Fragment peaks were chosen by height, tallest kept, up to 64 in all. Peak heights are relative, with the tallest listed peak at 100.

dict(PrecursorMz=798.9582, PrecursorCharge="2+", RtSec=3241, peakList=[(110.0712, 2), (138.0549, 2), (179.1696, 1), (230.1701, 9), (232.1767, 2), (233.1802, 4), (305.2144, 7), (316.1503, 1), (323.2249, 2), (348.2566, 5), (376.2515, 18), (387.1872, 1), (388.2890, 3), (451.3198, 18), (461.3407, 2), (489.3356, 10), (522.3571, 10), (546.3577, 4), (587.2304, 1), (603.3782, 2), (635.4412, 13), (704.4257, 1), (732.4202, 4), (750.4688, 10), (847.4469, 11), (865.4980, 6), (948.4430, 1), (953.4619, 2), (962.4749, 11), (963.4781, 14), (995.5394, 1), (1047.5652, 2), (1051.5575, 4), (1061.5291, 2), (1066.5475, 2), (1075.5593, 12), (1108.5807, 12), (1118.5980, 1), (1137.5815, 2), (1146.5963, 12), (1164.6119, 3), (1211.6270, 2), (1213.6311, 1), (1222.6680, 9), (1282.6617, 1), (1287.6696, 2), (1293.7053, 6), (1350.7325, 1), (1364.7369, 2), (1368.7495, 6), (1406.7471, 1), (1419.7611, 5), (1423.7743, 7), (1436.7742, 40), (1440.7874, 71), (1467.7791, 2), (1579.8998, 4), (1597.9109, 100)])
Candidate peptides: {"[TMTpro]-ALGGEDDLAK[TMTpro]": "99%"}
Mods: a TMTpro tag on the N-terminus and a TMTpro tag on K10
Precursor error: +0.2 ppm
Intensity explained: 36%
Bonds covered: 9 of 9
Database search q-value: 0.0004
Taxon: Rattus norvegicus
Precursor neutral mass: 1595.902 Da
Peaks accounted for: [(305.2144, "whole tag"), (348.2566, "a1+"), (376.2515, "b1+"), (451.3198, "y1+"), (461.3407, "a2+"), (489.3356, "b2+"), (522.3571, "y2+"), (546.3577, "b3+"), (603.3782, "b4+"), (635.4412, "y3+"), (704.4257, "a5+"), (732.4202, "b5+"), (750.4688, "y4+"), (847.4469, "b6+"), (865.4980, "y5+"), (962.4749, "b7+"), (1047.5652, "a8+"), (1051.5575, "y7+"), (1075.5593, "b8+"), (1108.5807, "y8+"), (1118.5980, "a9+"), (1146.5963, "b9+")]

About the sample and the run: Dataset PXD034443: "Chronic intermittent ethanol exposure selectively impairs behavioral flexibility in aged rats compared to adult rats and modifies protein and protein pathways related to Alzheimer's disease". organism=Rattus norvegicus. The sample: material: hippocampus; time: young adult (8 weeks old at start); tmt mix: ethanol gavage and water gavage rats; fraction: 19. Proteolytic enzyme: trypsin. Acquisition instrument: Q Exactive HF.